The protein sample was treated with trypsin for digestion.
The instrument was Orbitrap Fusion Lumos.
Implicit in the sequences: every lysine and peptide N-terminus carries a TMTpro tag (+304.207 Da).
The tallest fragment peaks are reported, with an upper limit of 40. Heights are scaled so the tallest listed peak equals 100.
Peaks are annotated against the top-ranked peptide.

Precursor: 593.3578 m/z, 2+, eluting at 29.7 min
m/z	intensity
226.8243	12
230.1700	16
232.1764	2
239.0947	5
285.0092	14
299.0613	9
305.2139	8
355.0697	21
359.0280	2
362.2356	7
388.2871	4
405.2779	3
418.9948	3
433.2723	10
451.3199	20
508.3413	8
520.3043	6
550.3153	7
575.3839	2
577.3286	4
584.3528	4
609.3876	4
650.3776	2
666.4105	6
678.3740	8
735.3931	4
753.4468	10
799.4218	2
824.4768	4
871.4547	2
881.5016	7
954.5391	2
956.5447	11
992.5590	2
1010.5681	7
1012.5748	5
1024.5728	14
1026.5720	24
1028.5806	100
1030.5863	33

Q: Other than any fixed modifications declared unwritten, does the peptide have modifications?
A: No modification to report.

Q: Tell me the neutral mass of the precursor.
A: A neutral mass of 1184.701 Da follows from (m/z − 1.00728) × 2.

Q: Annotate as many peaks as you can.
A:
m/z 305.2139: tag ion
m/z 362.2356: b_1
m/z 405.2779: a_2
m/z 433.2723: b_2
m/z 451.3199: y_1
m/z 508.3413: y_2
m/z 520.3043: b_3
m/z 577.3286: b_4
m/z 584.3528: parent-H2O 2+
m/z 609.3876: y_3
m/z 650.3776: a_5
m/z 666.4105: y_4
m/z 678.3740: b_5
m/z 735.3931: b_6
m/z 753.4468: y_5
m/z 824.4768: y_6

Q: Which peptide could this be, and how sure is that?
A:
  GASGTGK - 99%

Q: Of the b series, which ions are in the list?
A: b1, b2, b3, b4, b5 and b6.